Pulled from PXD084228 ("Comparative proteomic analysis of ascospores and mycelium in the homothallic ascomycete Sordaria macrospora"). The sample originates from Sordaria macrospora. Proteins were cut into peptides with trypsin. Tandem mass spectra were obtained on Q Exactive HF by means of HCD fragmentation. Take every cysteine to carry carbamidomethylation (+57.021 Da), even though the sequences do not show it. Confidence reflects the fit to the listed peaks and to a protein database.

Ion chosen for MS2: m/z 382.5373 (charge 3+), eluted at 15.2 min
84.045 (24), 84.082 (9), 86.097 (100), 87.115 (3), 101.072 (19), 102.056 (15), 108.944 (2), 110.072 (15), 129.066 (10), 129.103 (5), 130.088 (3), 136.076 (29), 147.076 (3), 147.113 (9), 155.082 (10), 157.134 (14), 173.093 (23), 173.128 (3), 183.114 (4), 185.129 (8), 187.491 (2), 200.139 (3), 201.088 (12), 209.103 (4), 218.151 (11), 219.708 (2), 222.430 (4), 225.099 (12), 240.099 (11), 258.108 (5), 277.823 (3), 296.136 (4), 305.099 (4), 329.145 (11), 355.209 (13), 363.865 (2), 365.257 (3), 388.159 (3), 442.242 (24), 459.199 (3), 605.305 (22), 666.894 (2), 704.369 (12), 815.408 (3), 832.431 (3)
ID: IAEQVYSHAK, 99%
Mods: none | Precursor error: +2.1 ppm | Explained intensity: 88% | Bond coverage: 7 of 9 | Source protein: Arginase (SMACR_03556, A0A8S9A3X1) | Residues: 131-140 | Order taken from the database: I1-A2, Q4-V5
Identified fragments:
* 84.045 = imm. E-H2O
* 84.082 = imm. K-NH3
* 86.097 = imm. L/I
* 101.072 = imm. Q
* 102.056 = imm. E
* 110.072 = imm. H
* 129.103 = y1-H2O+
* 130.088 = y1-NH3+
* 136.076 = imm. Y
* 147.113 = y1+
* 157.134 = a2+
* 173.093 = internal AE-CO
* 185.129 = b2+
* 200.139 = y2-H2O+
* 201.088 = internal AE
* 209.103 = internal HA
* 218.151 = y2+
* 225.099 = internal SH
* 240.099 = internal EQ-H2O
* 258.108 = internal EQ
* 296.136 = internal SHA
* 329.145 = internal AEQ
* 355.209 = y3+
* 442.242 = y4+
* 459.199 = internal YSHA
* 605.305 = y5+
* 704.369 = b6+
* 815.408 = y7-NH3+
* 832.431 = y7+